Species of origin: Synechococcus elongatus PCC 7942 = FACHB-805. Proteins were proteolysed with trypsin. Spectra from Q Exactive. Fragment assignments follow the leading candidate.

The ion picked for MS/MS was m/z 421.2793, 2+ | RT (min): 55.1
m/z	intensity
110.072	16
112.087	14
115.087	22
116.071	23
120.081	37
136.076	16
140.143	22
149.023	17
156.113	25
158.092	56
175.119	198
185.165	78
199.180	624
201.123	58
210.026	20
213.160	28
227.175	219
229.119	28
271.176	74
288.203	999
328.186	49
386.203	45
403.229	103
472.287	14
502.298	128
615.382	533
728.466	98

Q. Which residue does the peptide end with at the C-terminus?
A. R, arginine.

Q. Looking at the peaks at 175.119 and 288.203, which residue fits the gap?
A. Gap of 113.084 observed, consistent with residue mass 113.084 for leucine or isoleucine (L/I).

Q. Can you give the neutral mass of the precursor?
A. 840.544 Da, obtained as 2 × (m/z − 1.00728).

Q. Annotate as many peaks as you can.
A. [(112.087, "imm(R-NH3)"), (158.092, "y1-NH3"), (175.119, "y1"), (185.165, "LV-CO internal"), (199.180, "a2"), (201.123, "DL-CO internal"), (213.160, "LV internal"), (227.175, "b2"), (229.119, "DL internal"), (271.176, "y2-NH3"), (288.203, "y2"), (328.186, "LVD internal"), (386.203, "y3-NH3"), (403.229, "y3"), (502.298, "y4"), (615.382, "y5"), (728.466, "y6")]

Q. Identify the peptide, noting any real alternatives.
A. LLLVDLR (near certain)

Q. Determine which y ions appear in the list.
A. y1, y2, y3, y4, y5 and y6.

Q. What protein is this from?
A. Serine hydroxymethyltransferase (glyA, Q31RK5), residues 318 to 324.